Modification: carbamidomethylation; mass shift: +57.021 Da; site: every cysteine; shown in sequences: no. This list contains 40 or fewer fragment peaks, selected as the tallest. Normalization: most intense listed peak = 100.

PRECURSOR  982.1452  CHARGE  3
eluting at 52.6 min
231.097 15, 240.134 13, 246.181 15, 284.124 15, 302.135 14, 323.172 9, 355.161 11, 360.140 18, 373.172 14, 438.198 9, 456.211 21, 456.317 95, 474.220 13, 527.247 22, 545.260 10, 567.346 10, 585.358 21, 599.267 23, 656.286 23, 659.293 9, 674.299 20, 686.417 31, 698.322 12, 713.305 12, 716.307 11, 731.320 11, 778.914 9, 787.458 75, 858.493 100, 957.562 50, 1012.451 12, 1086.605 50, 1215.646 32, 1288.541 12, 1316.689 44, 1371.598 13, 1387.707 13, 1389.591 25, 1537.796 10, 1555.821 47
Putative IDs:
  ATEATAEGPTTEETPAATEEVATTEPIVK (0.99)
Calculated mass: 2943.4084 Da; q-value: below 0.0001; From protein: PH domain-containing protein (SMACR_00211, A0A8S9A1B3); Position in protein: 248-276; Protein's organism: Sordaria macrospora; Cleavage: one end was not made by the enzyme; Stretches of unproven order: A1-E3, P9-E13, P15-A17, P26-I27, V28-K29
Marked peaks: y2 = 246.181; y4 = 456.317; y5 = 585.358; y7 = 787.458; y8 = 858.493; y9 = 957.562; y10 = 1086.605; y11 = 1215.646; y12 = 1316.689; y15 = 1555.821; b3 = 302.135; b4 = 373.172; b5 = 474.220; b6 = 545.260; b7 = 674.299; b8 = 731.320; b13 = 1288.541; b14 = 1389.591; y5-H2O = 567.346; y15-H2O = 1537.796; b3-H2O = 284.124; b4-H2O = 355.161; b5-H2O = 456.211; b6-H2O = 527.247; b7-H2O = 656.286; b8-H2O = 713.305; b11-H2O = 1012.451; b14-H2O = 1371.598; int. TE = 231.097; int. PAA = 240.134; int. TEE = 360.140; int. PAATEE = 599.267

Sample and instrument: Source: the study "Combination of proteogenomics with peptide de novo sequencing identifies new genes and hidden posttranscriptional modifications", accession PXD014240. Derived from Sordaria macrospora. Recorded for this sample: strain: R19027 (wild type); genotype: wild type; genome: PRJNA391581; material: mycelium; time: 7 days; medium: BMM liquid medium; method: trypsin digestion, pH 8. Proteolysis: trypsin.